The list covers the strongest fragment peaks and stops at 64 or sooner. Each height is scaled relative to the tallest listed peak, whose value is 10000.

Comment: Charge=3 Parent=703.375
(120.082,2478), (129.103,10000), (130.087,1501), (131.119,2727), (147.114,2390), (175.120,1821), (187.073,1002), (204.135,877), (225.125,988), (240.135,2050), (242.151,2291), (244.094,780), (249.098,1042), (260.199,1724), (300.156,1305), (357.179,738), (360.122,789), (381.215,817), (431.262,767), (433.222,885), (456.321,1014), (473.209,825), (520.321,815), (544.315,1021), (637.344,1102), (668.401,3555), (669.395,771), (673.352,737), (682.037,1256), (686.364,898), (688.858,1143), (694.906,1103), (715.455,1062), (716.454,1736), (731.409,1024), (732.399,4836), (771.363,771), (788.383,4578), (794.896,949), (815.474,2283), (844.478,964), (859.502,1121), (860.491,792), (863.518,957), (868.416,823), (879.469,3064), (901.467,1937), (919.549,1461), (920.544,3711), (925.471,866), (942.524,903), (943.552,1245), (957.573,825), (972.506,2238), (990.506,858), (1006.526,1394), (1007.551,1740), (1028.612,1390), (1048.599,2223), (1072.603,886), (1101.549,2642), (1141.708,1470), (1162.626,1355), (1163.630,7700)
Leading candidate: KGGTSIEDLAEKFPDM[Oxidation]IIK (confident, 99%)
Formula: C93H154N22O31S | Theoretical neutral mass: 2107.0871 Da | Cleavages seen: 13 of 18 | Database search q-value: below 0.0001
Fragment matches:
- imm(F), 120.08
- y1-H2O, 129.10
- y1-NH3, 130.09
- y1, 147.11
- y2, 260.20
- int DLA, 300.16
- int PDM[Oxidation], 360.12
- y4-CH4SO, 456.32
- int PDM[Oxidation]I, 473.21
- y4, 520.32
- b6, 544.32
- y6-CH4SO, 668.40
- b7, 673.35
- parent-CH4SO 3+, 682.04
- b13 2+, 688.86
- y6, 732.40
- b8-NH3, 771.36
- b8, 788.38
- b15 2+, 794.90
- y7-CH4SO, 815.47
- b16 2+, 868.42
- y7, 879.47
- b9, 901.47
- b10, 972.51
- y18 2+, 990.51
- y8, 1007.55
- y9-CH4SO, 1072.60
- b11, 1101.55

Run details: The sample was prepared from Arabidopsis thaliana. Experimental condition: strain: Col-0; genotype: wild type; material: seedlings (cotyledons); treatment: lincomycin; time: 6 days after sowing; extract: soluble protein fraction. The digesting enzyme was trypsin. MS used: Q Exactive.